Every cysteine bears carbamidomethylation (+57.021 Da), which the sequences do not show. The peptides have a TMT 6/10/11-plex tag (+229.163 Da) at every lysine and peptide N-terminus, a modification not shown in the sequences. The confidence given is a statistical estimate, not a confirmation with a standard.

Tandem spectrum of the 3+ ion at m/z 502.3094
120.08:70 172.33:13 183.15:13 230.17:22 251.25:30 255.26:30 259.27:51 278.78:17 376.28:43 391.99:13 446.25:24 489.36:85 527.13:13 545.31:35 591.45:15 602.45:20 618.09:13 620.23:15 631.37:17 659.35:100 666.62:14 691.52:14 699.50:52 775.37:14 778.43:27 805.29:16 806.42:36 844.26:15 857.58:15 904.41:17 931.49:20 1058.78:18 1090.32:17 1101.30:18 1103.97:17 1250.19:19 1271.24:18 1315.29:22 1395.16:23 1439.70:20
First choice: DTVNFPILK (confidence 0.99)
PTMs: only the fixed ones
Monoisotopic mass: 1503.9067 Da
Precursor error: -0.2 ppm
Share of listed intensity explained: 51%
Cleavages seen: 7 of 8
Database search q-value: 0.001
Fragment annotation: 659.35 is b4, 489.36 is y2, 120.08 is imm. F, 699.50 is y4, 376.28 is y1, 806.42 is b5, 545.31 is b3, 778.43 is a5, 446.25 is b2, 230.17 is cleaved tag, 602.45 is y3, 631.37 is a4

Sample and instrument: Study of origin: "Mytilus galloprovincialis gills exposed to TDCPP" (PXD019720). Taxonomy: Mytilus galloprovincialis. The sample: run type: fraction series; material: gills; mixed conditions: control, solvent control (acetone) and TDCPP 10 µg/L at 7 and 28 days; extract: high pH reversed-phase peptide fraction; fraction: fraction 6. Proteins were cut into peptides with trypsin. Instrument for these spectra: LTQ Orbitrap Elite.